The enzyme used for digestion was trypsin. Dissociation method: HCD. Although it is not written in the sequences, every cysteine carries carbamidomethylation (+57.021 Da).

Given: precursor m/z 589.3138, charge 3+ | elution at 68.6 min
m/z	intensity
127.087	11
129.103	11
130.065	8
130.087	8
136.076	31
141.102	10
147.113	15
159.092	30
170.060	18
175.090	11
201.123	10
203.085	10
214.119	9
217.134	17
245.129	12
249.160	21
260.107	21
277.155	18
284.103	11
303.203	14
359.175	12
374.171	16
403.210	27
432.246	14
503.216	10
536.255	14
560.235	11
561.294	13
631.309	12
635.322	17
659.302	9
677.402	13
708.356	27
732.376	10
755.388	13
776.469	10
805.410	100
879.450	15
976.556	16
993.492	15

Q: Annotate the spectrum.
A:
147.113: y1 +K
303.203: y3 +GV
432.246: y4 +E
561.294: y5 +E
708.356: y6 +F
805.410: y7 +P
403.210: y7²⁺
277.155: b2 +YL
536.255: b4 +MQ
635.322: b5 +V
129.103: y1-H2O
130.087: y1-NH3
249.160: a2
214.119: VN internal
217.134: PF-CO internal
245.129: PF internal
260.107: MQ internal
359.175: MQV internal
374.171: PFE internal
503.216: PFEE internal
560.235: PFEEG internal
659.302: PFEEGV internal
136.076: immonium Y

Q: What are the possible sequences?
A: YLMQVVNIPFEEGVK (99%)

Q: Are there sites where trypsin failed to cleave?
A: No site was missed.

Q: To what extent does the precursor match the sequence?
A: Error +4.3 ppm vs. calculated m/z 589.3113.